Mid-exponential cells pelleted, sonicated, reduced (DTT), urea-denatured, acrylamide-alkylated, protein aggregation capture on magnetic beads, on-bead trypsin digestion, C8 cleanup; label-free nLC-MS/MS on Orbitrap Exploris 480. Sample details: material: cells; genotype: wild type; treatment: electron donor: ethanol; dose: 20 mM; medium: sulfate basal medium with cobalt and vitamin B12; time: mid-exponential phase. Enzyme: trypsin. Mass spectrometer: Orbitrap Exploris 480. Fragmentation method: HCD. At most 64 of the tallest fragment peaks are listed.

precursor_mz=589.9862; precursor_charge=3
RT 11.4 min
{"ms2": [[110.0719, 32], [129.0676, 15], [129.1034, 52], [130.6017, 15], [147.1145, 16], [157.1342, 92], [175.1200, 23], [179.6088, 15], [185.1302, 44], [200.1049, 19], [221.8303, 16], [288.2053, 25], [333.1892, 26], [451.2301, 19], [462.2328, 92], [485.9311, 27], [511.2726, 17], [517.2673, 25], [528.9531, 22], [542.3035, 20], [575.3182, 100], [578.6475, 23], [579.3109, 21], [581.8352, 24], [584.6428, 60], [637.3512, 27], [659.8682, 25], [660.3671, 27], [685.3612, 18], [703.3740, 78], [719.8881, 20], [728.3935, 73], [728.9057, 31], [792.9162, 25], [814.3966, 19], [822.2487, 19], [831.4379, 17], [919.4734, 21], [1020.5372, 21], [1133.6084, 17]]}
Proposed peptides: {"ALEHGKLTSQQIESAR": 0.99}
PTMs: none
Molecular formula: C74H126N24O26
Monoisotopic mass: 1766.9275 Da
Precursor error: +5.2 ppm
Backbone bonds with an ion: 8 of 15
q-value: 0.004
Protein match: Large ribosomal subunit protein uL16 (rplP, A0A4P6HNT5)
Location: 36-51
Assigned peaks: y1 = 175.1200, y3 = 333.1892, y4 = 462.2328, y5 = 575.3182, y6 = 703.3740, y7 = 831.4379, b2 = 185.1302, b4 = 451.2301, y6-H2O = 685.3612, a2 = 157.1342, H immonium = 110.0719